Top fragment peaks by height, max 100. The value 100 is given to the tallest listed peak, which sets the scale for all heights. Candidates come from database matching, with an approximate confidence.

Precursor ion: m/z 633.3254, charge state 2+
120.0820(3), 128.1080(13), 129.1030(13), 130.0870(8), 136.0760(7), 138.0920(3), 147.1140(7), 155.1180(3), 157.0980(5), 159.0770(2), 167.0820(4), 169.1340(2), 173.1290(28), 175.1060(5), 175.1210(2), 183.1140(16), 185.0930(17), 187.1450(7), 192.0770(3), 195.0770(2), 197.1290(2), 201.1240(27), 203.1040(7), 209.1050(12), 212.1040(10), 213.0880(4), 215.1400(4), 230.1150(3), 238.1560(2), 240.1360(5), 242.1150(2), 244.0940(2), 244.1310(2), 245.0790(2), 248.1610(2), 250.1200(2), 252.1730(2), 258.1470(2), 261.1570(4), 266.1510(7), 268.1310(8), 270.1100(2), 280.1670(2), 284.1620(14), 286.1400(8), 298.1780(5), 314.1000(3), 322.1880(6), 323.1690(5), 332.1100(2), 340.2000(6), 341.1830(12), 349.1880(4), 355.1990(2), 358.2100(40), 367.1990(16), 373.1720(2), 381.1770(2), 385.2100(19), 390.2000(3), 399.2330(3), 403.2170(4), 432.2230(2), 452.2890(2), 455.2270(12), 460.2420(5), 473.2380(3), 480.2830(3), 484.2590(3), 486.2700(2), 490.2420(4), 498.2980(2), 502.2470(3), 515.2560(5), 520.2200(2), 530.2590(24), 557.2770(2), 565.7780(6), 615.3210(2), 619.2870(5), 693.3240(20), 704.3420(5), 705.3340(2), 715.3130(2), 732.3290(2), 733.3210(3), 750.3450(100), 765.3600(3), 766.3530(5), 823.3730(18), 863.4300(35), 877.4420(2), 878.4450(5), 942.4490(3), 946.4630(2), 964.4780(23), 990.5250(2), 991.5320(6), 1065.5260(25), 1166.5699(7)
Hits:
1. VTTTIGYGS[+27.9949]PNK, very likely
Calculated mass: 1264.6299 Da | Precursor error: +5.0 ppm | Bonds covered: 11 of 11 | Measured neutral mass: 1264.636 Da | Order not fixed by the main ion series: none
Annotated peaks:
y1 147.11
y2 261.16
y3 358.21
y4 473.24
y5 530.26
y6 693.32
y7 750.35
y8 863.43
y8^2+ 432.22
y9 964.48
y10 1065.53
y11 1166.57
b2 201.12
b4 403.22
y1-H2O 129.10
y1-NH3 130.09
y2-NH3 244.13
y3-H2O 340.20
y3-NH3 341.18
y4-H2O 455.23
y7-H2O 732.33
y7-NH3 733.32
y9-H2O 946.46
b2-H2O 183.11
b3-H2O 284.16
b4-H2O 385.21
b5-H2O 498.30
a2 173.13
S[+27.9949]P-CO internal 185.09
TI-CO internal 187.15
S[+27.9949]P-H2O internal 195.08
TI-H2O internal 197.13
TT internal 203.10
PN internal 212.10
S[+27.9949]P internal 213.09
TI internal 215.14
GS[+27.9949]P internal 270.11
immonium Y 136.08

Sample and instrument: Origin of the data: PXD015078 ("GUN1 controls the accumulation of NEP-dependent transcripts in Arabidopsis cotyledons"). The sample material stems from Arabidopsis thaliana. Recorded for this sample: strain: Col-0; genotype: wild type; material: seedlings (cotyledons); treatment: none (no lincomycin); time: 6 days after sowing; extract: soluble protein fraction. Protease used: trypsin. The experiment used Q Exactive as its mass spectrometer.